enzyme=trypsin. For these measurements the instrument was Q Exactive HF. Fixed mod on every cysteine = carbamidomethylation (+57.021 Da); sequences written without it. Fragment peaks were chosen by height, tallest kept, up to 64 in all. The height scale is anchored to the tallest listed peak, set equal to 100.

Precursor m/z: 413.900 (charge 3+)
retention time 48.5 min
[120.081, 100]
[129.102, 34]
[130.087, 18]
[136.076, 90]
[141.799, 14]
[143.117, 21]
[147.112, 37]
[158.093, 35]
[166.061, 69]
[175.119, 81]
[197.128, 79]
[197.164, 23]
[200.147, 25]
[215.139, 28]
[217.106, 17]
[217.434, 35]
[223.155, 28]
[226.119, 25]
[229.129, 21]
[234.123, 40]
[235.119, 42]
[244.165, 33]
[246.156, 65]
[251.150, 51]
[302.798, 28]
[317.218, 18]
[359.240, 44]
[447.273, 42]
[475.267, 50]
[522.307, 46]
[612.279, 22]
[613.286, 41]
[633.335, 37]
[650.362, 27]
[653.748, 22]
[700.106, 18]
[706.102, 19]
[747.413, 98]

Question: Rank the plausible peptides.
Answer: ELIHPQYLAR
Confidence: firm, 99%

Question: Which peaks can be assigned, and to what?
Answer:
136.076 → imm Y
158.093 → y(1)-17
175.119 → y(1)
215.139 → a(2)
223.155 → internal-IH-28
226.119 → internal-PQ
229.129 → y(2)-17
235.119 → internal-HP
246.156 → y(2)
251.150 → internal-IH
359.240 → y(3)
475.267 → b(4)-18
522.307 → y(4)
633.335 → y(5)-17
650.362 → y(5)
747.413 → y(6)

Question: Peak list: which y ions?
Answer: y1, y2, y3, y4, y5 and y6.

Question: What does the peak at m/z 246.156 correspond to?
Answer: At m/z 246.156: y(2), corresponding to the last 2 residues (AR), charge 1+.